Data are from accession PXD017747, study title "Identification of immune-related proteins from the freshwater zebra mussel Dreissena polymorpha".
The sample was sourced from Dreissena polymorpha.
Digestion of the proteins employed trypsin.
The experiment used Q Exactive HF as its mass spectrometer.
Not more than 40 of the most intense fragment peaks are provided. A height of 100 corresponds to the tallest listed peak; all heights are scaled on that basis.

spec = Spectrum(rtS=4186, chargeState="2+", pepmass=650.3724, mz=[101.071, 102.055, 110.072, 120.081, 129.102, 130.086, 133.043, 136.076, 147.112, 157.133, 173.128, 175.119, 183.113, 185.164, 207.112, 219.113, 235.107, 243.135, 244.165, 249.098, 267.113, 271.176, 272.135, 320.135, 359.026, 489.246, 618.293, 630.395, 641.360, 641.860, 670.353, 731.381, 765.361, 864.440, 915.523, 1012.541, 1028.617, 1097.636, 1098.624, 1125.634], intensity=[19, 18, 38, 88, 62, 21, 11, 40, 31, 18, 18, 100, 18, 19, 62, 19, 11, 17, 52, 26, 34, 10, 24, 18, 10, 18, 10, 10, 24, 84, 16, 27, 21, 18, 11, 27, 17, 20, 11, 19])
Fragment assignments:
175.12 → y1 +R
630.40 → y6
915.52 → y9 +VGE
1028.62 → y10 +L
272.14 → b2 +RD
670.35 → b6
1012.54 → b10
1125.63 → b11 +I
271.18 → y2-NH3
1097.64 → a11
641.36 → p-H2O^2+
641.86 → p-NH3^2+
102.06 → imm(E)
Possible sequences:
1) RDLVGELASAIR - 90%
Bonds covered: 5 of 11
Apparently also in the isolation window: KC[+57.0215]VTFEVEQVIEMNPK [z=3] - y1 147.11, y2 244.17, b4 489.25, y5 618.29, y6 731.38, b6 765.36